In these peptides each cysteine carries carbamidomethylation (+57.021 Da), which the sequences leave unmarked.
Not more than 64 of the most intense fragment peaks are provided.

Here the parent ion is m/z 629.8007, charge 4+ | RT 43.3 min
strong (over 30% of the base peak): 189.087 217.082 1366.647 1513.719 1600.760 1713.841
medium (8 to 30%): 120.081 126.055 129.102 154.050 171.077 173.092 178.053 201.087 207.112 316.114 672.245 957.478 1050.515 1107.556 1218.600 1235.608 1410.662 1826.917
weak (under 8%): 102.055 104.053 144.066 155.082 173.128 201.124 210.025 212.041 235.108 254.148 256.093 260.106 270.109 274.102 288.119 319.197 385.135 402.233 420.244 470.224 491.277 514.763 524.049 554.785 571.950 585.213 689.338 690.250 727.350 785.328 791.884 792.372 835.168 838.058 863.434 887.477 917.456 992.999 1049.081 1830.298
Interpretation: SEAEDASLLSFMQGYMKHATKTA
Confidence: very high
Calculated mass: 2515.1723 Da
Share of listed intensity explained: 80%
Stretches of unproven order: S1-E2, G14-Y15, M16-H18, K21-A23
Ion assignments: immonium E at 102.055 | immonium M at 104.053 | immonium F at 120.081 | y2-H2O at 173.092 | SL-CO internal at 173.128 | a2 at 189.087 | EA internal at 201.087 | SL internal at 201.124 | SF-CO internal at 207.112 | b2 at 217.082 | SF internal at 235.108 | DAS-H2O internal at 256.093 | MQ internal at 260.106 | b3-H2O at 270.109 | DAS internal at 274.102 | b3 at 288.119 | AED internal at 316.114 | y3 at 319.197 | y4-H2O at 402.233 | y4 at 420.244 | y5 at 491.277 | y15+++ at 571.950 | b6-H2O at 585.213 | b7-H2O at 672.245 | b7 at 690.250 | b8-H2O at 785.328 | y14-H2O++ at 791.884 | y14-NH3++ at 792.372 | y8 at 887.477 | y17++ at 957.478 | y18++ at 992.999 | y19++ at 1050.515 | y10 at 1107.556 | y11-NH3 at 1218.600 | y11 at 1235.608 | y12 at 1366.647 | y13 at 1513.719 | y14 at 1600.760 | y15 at 1713.841 | y16 at 1826.917

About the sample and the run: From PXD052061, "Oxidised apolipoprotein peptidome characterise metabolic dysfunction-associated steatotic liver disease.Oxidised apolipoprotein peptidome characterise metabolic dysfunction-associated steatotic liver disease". The sample was prepared from Homo sapiens. No protease step here; the peptides were measured undigested. Which instrument? Q Exactive.